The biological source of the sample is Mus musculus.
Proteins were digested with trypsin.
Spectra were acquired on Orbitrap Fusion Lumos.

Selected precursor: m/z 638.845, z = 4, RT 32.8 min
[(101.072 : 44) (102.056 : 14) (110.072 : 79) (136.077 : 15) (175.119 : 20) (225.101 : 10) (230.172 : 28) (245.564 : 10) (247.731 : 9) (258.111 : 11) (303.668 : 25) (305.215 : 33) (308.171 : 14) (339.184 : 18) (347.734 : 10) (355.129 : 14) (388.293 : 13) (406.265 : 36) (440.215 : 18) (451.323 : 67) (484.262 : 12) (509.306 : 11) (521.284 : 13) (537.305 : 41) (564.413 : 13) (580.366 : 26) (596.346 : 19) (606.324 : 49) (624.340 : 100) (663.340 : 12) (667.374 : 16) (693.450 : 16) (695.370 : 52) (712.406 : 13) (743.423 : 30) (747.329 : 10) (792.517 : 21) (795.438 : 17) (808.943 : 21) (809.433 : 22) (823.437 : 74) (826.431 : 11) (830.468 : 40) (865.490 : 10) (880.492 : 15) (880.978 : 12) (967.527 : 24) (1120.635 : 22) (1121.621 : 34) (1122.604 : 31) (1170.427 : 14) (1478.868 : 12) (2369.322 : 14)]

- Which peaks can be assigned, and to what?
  {"101.072": "imm. Q", "102.056": "imm. E", "110.072": "imm. H", "136.077": "imm. Y", "225.101": "internal HS", "305.215": "intact tag", "406.265": "b1+", "451.323": "y1+", "484.262": "y5++", "509.306": "a2+", "537.305": "b2+", "580.366": "y2+", "596.346": "a3+", "606.324": "b3-H2O+", "624.340": "b3+", "695.370": "b4+", "743.423": "y3+", "795.438": "a5+", "823.437": "b5+", "830.468": "y4+", "967.527": "y5+"}

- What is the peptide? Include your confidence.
    [TMTpro]-TMSAQIEGGVHGLHSYEK[TMTpro] | high, 99%

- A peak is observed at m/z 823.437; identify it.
  Peak at m/z 823.437, assigned b5+: the first 5 residues (TMSAQ), charge 1+.

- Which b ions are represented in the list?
  b1, b2, b3, b4 and b5.

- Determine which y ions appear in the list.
  y1, y2, y3, y4 and y5.